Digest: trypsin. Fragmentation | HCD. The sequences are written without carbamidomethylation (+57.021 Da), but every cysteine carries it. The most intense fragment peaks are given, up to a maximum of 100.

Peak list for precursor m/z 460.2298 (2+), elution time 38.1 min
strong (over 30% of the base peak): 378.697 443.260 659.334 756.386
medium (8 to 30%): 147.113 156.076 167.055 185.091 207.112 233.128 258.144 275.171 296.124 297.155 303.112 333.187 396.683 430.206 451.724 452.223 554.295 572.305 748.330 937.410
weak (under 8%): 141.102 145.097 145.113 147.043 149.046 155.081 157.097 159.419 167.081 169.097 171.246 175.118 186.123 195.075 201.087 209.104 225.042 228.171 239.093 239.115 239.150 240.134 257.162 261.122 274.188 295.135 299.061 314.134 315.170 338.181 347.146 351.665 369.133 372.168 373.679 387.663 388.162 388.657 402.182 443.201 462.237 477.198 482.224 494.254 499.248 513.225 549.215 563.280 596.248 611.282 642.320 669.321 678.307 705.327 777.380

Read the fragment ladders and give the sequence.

The 2+ precursor at m/z 460.2298 corresponds to a neutral mass of 918.445 Da.

Stepping through the y ions from the C-terminus, beginning from water plus a proton (19.018):
y1 147.113: +128.095 = K
y2 275.171: +128.058 = Q
y4 443.260: +168.089 = a gap (could be A + P, in either order)
y5 572.305: +129.045 = E
y6 659.334: +87.029 = S
y7 756.386: +97.052 = P
Whole peptide (MH+) minus the last y ion: 163.07 = Y

b ions in order from the N-terminus, measured from a proton (1.007):
b2 261.122: +260.115 = a gap (could be L/I + M(+15.99), or P + Y, in either order)
b4 477.198: +216.076 = a gap (could be D + T, or E + S, in either order)

Result: YPSE[gap 168.089]QK, incomplete where a mass is shown.

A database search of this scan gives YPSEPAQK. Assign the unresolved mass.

168.089 Da is PA, whose residues add up to 168.090.
Total: 918.445 Da calculated, 918.445 Da from the precursor.

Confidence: 99%
What each peak is: int(PA-CO) 141.102; y1 147.113; int(PS-CO) 157.097; int(PS-H2O) 167.081; int(PA) 169.097; int(PS) 185.091; a2 233.128; y2-H2O 257.162; y2-NH3 258.144; b2 261.122; y2 275.171; int(PSE-H2O) 296.124; int(PAQ) 297.155; int(PSE) 314.134; y7^2 378.697; y4 443.260; b4 477.198; int(PSEPA) 482.224; y5-H2O 554.295; y5 572.305; y6 659.334; y7 756.386
Probably mixed in: AYAHCVDTEGTR [z=3] - y1 175.118; y3 333.187; b4 443.201; y5 563.280; y6 678.307